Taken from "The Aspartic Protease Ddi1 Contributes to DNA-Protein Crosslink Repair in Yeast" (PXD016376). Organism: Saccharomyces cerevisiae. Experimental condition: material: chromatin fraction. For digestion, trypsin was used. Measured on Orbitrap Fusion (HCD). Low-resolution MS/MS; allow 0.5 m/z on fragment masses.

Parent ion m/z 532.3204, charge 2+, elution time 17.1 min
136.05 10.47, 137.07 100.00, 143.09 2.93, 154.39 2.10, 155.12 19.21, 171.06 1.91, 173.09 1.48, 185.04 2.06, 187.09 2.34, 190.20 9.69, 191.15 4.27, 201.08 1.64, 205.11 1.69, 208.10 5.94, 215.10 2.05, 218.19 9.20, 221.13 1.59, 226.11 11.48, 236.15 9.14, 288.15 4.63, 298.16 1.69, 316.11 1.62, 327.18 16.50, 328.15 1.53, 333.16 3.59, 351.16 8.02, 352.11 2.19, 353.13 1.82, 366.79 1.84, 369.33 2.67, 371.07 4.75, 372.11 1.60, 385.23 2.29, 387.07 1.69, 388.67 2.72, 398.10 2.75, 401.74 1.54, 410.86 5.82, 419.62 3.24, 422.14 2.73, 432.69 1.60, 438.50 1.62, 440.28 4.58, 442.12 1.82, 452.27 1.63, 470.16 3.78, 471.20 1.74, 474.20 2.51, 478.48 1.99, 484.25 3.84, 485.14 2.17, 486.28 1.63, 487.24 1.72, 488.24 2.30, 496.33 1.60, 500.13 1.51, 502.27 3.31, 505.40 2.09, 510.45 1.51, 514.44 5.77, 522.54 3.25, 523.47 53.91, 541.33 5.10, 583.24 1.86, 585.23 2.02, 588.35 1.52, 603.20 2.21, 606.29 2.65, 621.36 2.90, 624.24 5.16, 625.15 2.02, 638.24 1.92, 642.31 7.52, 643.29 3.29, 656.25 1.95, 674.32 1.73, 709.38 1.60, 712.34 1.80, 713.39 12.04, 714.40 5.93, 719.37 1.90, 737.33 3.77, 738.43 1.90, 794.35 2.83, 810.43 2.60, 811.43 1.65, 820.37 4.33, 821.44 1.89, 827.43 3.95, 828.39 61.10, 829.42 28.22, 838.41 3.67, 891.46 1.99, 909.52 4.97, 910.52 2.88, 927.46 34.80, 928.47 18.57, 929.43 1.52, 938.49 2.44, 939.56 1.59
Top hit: K[+8.0142]VDATTITAK[+8.0142]
Match probability: 0.99
Runners-up: -
Theoretical neutral mass: 1062.6256 Da; Precursor error: +0.6 ppm; From protein: External NADH-ubiquinone oxidoreductase 1, mitochondrial (NDE1, P40215); Position in protein: 354-363; Organism: Saccharomyces cerevisiae; Order taken from the database: none
What each peak is:
y1-18: 137.07
y8: 828.39
parent-18(2+): 523.47
y9: 927.46
y8 isotope: 829.42
y1: 155.12
y9 isotope: 928.47
y3: 327.18
y7: 713.39
y2: 226.11
b2-18: 218.19
b2: 236.15
b3: 351.16
y6: 642.31
y7 isotope: 714.40
b6: 624.24
y5: 541.33
y4: 440.28
b8-18: 820.37
b7: 737.33
b8: 838.41
b3-18: 333.16
y6 isotope: 643.29
b4: 422.14
b6-18: 606.29
b3 isotope: 352.11
b6 isotope: 625.15
b7 isotope: 738.43